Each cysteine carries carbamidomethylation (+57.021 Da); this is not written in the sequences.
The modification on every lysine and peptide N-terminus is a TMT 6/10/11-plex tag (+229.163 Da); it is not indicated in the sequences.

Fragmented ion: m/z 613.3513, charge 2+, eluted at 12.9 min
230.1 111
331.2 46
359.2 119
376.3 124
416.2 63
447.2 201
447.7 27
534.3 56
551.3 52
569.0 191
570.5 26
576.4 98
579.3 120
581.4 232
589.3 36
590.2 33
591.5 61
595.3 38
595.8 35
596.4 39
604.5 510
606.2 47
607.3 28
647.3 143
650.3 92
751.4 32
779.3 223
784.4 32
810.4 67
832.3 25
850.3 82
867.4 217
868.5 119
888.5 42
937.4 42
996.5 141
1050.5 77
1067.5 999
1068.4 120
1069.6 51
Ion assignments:
  376.3 y1
  447.2 y2
  576.4 y3
  647.3 y4
  810.4 y5
  867.4 y6
  359.2 b1
  416.2 b2
  579.3 b3
  650.3 b4
  779.3 b5
  850.3 b6
  832.3 b6-H2O
  331.2 a1
  551.3 a3
  751.4 a5
  604.5 parent-H2O++
  868.5 y6 isotope
Candidate: EGYAEAK, 0.99
Modified residues: only the fixed ones
Elemental formula: C49[13C]8H90N10[15N]2O17
Backbone bonds with an ion: 6 of 6
Measured neutral mass: 1224.688 Da
Order not fixed by the main ion series: none

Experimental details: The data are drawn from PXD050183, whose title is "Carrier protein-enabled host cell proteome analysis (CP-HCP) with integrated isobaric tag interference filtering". This sample is of Escherichia coli origin. Sample details: strain: DH5-alpha; material: cell lysate digest; medium: LB broth. For digestion, trypsin was used. The instrument in this experiment was Orbitrap Fusion; ions were fragmented by CID. Low-resolution MS/MS; allow 0.5 m/z on fragment masses.